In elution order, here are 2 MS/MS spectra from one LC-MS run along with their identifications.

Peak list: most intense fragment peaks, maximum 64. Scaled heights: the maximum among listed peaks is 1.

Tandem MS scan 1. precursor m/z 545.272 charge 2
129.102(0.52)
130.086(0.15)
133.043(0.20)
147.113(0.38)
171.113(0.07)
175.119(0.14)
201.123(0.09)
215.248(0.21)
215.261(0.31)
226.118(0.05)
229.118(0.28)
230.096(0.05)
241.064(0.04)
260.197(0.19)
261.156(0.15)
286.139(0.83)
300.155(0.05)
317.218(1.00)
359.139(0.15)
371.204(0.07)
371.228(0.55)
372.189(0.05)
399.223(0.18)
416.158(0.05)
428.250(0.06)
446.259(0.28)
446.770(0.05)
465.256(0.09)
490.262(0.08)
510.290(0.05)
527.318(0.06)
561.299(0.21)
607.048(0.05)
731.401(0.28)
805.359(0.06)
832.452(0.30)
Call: C[Carbamidomethyl]PTGIATQNK 0.99
Identified fragments:
ion	m/z
y1-H2O	129.102
y1-NH3	130.086
a1	133.043
y1	147.113
a2	230.096
y2	261.156
b3	359.139
y3-H2O	371.204
y3-NH3	372.189
b4	416.158
y9^2	465.256
y4	490.262
y5	561.299
y7	731.401
y8	832.452

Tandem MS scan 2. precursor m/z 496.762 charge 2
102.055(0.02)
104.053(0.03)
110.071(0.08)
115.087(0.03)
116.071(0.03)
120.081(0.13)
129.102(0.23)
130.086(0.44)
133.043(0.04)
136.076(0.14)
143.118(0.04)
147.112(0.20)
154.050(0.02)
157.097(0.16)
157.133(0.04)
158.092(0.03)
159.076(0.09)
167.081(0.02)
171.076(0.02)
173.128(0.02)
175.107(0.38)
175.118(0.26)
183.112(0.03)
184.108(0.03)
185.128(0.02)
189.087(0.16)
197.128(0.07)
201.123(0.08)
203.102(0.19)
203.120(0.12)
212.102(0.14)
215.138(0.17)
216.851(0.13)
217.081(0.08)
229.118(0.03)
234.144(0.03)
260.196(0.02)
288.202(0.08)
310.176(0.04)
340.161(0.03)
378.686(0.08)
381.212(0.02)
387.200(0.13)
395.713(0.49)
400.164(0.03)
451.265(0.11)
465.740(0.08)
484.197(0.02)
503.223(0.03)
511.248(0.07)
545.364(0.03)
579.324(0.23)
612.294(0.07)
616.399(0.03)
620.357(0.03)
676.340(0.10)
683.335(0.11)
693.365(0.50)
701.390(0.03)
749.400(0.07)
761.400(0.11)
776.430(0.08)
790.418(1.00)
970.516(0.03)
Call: TTPNQYLR 0.95
Identified fragments:
ion	m/z
imm Y	136.076
y1-NH3	158.092
a2	175.107
y1	175.118
internal PN-CO	184.108
b2	203.102
internal PN	212.102
y2	288.202
internal PNQ	340.161
y6-NH3^2	387.200
y6^2	395.713
y3	451.265
internal PNQY	503.223
y4	579.324
y5-NH3	676.340
y5	693.365
y6	790.418

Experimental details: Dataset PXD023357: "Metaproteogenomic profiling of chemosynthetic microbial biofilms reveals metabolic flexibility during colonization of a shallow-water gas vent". Sample conditions: organism: microbial mat metagenome (Epsilon- and Gammaproteobacteria); material: filamentous microbial biofilm; setting: shallow-water marine gas vent, about 3 m depth; extract: total protein, Laemmli buffer and urea, in-gel trypsin digest; method: label-free nanoLC-MS/MS, C18, Q Exactive HF, data-dependent acquisition. Proteins were subjected to digestion with trypsin.